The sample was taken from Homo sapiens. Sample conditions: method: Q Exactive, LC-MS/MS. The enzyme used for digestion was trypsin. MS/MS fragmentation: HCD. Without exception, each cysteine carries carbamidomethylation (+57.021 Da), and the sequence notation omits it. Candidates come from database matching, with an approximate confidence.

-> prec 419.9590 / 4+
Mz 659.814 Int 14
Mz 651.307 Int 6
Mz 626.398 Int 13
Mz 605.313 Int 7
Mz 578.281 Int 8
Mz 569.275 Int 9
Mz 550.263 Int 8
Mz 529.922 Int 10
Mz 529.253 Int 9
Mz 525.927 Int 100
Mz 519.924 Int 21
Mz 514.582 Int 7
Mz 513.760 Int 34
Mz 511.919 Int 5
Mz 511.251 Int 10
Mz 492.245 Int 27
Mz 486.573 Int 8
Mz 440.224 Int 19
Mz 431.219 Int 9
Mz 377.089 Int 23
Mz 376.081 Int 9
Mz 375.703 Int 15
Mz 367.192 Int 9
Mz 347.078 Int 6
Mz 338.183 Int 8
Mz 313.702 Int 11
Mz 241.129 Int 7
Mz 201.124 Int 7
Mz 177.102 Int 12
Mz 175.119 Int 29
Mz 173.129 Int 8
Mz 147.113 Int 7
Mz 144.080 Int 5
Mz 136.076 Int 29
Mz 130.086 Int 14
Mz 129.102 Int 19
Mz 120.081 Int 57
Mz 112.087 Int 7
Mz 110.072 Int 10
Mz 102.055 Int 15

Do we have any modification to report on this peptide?
None.

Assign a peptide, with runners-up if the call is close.
1) TTRYEFEQQRYR	0.99

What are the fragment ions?
175.119 [y1] | 338.183 [y2] | 375.703 [y5++] | 440.224 [y6++] | 513.760 [y7++] | 578.281 [y8++] | 659.814 [y9++] | 492.245 [y10+++] | 525.927 [y11+++] | 651.307 [b5] | 605.313 [y4-NH3] | 367.192 [y5-NH3++] | 431.219 [y6-H2O++] | 569.275 [y8-H2O++] | 550.263 [internal TRYE] | 102.055 [Imm-E] | 112.087 [Imm-R-NH3] | 120.081 [Imm-F] | 136.076 [Imm-Y]

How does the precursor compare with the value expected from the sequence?
Theoretical m/z = 419.9589, thus error = +0.1 ppm.

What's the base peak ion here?
The ion observed at m/z 525.927 is y11+++. It represents the last 11 residues (TRYEFEQQRYR), charge 3+.

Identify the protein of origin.
NAD kinase 2, mitochondrial (NADK2, Q4G0N4), residues 77 to 88.

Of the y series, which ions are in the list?
y1, y2, y5, y6, y7, y8, y9, y10 and y11.